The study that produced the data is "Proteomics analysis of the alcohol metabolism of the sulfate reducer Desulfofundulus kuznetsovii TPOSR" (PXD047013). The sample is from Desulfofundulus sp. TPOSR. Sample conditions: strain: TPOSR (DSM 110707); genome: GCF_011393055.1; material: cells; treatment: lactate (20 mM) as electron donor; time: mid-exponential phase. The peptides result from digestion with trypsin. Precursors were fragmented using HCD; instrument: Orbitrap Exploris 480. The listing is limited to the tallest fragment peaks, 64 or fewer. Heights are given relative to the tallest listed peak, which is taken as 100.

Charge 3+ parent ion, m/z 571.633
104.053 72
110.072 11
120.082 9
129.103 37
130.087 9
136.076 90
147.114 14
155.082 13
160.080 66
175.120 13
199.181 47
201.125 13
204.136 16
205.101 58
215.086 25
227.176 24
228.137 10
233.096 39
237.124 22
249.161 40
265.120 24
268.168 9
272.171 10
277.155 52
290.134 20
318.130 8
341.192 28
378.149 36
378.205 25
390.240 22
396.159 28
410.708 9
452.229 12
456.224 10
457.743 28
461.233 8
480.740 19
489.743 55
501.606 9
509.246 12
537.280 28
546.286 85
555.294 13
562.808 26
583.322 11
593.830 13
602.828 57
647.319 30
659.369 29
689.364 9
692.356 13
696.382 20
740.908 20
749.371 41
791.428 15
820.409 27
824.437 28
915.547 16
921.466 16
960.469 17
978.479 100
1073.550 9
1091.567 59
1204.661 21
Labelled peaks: y1 147.114; y2 204.136; y3 341.192; y4 456.224; y5 555.294; y6 692.356; y7 749.371; y8 820.409; y8++ 410.708; y9 921.466; y9++ 461.233; y10 978.479; y10++ 489.743; y11 1091.567; y11++ 546.286; y12 1204.661; y12++ 602.828; y13++ 659.369; y14++ 740.908; y15++ 791.428; b2 233.096; b3 396.159; b4 509.246; y1-H2O 129.103; y1-NH3 130.087; y5-H2O 537.280; y9-H2O++ 452.229; y10-H2O 960.469; y10-H2O++ 480.740; y11-H2O 1073.550; y12-H2O++ 593.830; b2-H2O 215.086; b3-H2O 378.149; a2 205.101; int(LI-CO) 199.181; int(LI) 227.176; int(TY-CO) 237.124; int(YL-CO) 249.161; int(TY) 265.120; int(YL) 277.155; int(TYL) 378.205; int(YLI) 390.240; M immonium 104.053; H immonium 110.072; Y immonium 136.076
Candidate: MTYLIIGTAGHVDHGK
Estimated confidence: 0.99
Alternative assignments: none
Formula: C76H121N21O22S; Share of listed intensity explained: 80%; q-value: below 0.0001; Protein match: Selenocysteine-specific elongation factor (SAMN02745219_02517, A0A1M6J5V9); Location: 1-16; Order not shown by the fragments: none